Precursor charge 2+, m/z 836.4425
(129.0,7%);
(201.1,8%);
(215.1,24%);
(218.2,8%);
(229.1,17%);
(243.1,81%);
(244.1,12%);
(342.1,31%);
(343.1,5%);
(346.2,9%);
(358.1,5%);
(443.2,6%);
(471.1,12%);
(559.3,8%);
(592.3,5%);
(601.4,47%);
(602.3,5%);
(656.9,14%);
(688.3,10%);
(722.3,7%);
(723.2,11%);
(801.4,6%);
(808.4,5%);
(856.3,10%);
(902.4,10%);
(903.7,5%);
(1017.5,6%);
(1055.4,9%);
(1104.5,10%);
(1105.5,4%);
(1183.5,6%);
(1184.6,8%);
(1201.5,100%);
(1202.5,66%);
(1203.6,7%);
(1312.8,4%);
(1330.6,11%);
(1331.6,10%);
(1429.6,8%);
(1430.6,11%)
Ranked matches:
1. LEVEPSDTIENVKAK [99%]
Calculated mass: 1670.8727 Da
Precursor mass error: -1.3 ppm
Matched intensity: 82%
Bonds covered: 11 of 14
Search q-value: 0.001
Order taken from the database: L1-E2, N11-V12, A14-K15
Ion assignments:
129.0 y1-H2O
201.1 y2-NH3
215.1 a2
218.2 y2
243.1 b2
342.1 b3
346.2 y3
443.2 a4
471.1 b4
559.3 y5
592.3 y11-H2O++
601.4 y11++
656.9 y12-H2O++
688.3 y6
801.4 y7
902.4 y8
1017.5 y9
1104.5 y10
1105.5 y10 isotope
1183.5 y11-H2O
1184.6 y11-NH3
1201.5 y11
1202.5 y11 isotope
1330.6 y12
1331.6 y12 isotope
1429.6 y13

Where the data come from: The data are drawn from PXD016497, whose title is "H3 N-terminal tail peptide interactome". Material from Xenopus laevis was analysed. The study asks why the histone variant H3.3, and in particular its serine 31, is required for Xenopus gastrulation. Biotinylated H3.3 N-terminal tail peptides (wild type, S31A, phospho-mimic S31D) were used as baits in pull-downs from interphase or mitotic Xenopus egg extracts to identify proteins attracted or repelled by the S31 change. Sample conditions: material: egg extract; extract: biotinylated H3.3 N-terminal tail peptide pull-down, streptavidin beads. Proteolysis was carried out with trypsin. Fragmentation: HCD; instrument: Orbitrap Fusion. Fragment m/z values are accurate only to about 0.5.